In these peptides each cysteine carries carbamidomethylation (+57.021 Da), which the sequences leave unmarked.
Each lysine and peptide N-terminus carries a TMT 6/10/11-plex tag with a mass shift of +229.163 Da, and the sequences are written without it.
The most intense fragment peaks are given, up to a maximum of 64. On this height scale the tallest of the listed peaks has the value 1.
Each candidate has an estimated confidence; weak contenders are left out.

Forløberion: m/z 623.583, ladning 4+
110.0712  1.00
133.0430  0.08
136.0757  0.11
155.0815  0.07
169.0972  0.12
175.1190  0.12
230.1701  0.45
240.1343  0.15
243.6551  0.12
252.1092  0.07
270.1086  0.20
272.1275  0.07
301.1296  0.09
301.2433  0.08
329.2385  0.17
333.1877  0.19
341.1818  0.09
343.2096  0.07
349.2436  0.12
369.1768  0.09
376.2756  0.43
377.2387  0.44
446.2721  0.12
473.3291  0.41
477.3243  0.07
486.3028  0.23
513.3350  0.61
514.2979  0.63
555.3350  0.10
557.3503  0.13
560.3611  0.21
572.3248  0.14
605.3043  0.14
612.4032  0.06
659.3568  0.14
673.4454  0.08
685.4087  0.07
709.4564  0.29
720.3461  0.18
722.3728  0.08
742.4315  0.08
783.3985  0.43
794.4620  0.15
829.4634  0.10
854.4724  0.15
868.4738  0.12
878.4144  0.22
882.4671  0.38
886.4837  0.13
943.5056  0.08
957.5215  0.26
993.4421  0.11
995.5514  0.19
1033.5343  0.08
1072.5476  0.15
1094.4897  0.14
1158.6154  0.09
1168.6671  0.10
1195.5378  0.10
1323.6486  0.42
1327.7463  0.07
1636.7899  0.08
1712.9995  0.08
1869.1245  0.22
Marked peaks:
376.2756 → y1 +K
513.3350 → y2 +H
612.4032 → y3 +V
709.4564 → y4 +P
1168.6671 → y8
572.3248 → b3 +NLD
659.3568 → b4 +S
829.4634 → b6 +LG
943.5056 → b7 +N
1072.5476 → b8 +E
605.3043 → b9^2+ +H
1323.6486 → b10 +N
1636.7899 → b13-18
110.0712 → Imm-H
230.1701 → whole tag
Shortlist:
- NLDSLGNEHNPFSQPVHK	0.99
Calculated mass: 2490.3021 Da; Matched intensity: 35%; Backbone bonds with an ion: 11 of 17; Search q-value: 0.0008; Protein's organism: Homo sapiens; Precursor neutral mass: 2490.303 Da

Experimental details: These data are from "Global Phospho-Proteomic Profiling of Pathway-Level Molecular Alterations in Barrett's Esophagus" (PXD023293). The analysed material came from Homo sapiens. Experimental condition: material: esophageal biopsy; multiplexed: Barrett's esophagus, paired adjacent normal and non-Barrett's control biopsies. Cleaved with trypsin. The instrument in this experiment was Q Exactive HF-X. The peak lists were processed by MaxQuant, which moves fragments of known charge to their 1+ m/z.